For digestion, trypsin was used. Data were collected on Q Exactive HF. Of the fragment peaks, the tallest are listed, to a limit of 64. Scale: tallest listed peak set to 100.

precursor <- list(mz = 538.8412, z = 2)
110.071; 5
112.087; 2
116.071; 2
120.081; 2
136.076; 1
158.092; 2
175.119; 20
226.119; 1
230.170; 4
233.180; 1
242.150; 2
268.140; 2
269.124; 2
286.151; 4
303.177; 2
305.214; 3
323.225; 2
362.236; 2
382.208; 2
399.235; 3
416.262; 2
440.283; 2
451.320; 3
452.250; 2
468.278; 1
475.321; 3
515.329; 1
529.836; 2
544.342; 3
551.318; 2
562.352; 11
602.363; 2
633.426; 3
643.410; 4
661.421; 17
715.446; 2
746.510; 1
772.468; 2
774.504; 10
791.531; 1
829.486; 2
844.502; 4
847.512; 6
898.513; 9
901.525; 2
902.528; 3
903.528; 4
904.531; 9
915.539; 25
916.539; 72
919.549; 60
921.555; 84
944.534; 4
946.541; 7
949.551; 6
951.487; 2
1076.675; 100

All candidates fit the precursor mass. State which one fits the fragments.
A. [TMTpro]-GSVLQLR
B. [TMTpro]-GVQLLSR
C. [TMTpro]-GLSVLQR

Answer: C, [TMTpro]-GLSVLQR. Matched b and y ions by option: 5 for A, 3 for B and 11 for C.

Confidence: very high
Annotation:
| m/z | ion |
|---|---|
| 112.087 | imm R-NH3 |
| 158.092 | y1-NH3 |
| 175.119 | y1 |
| 286.151 | y2-NH3 |
| 303.177 | y2 |
| 305.214 | cleaved tag |
| 362.236 | b1 |
| 399.235 | y3-NH3 |
| 416.262 | y3 |
| 475.321 | b2 |
| 515.329 | y4 |
| 529.836 | p-H2O++ |
| 544.342 | b3-H2O |
| 562.352 | b3 |
| 602.363 | y5 |
| 633.426 | a4 |
| 643.410 | b4-H2O |
| 661.421 | b4 |
| 715.446 | y6 |
| 746.510 | a5 |
| 774.504 | b5 |
| 1076.675 | p |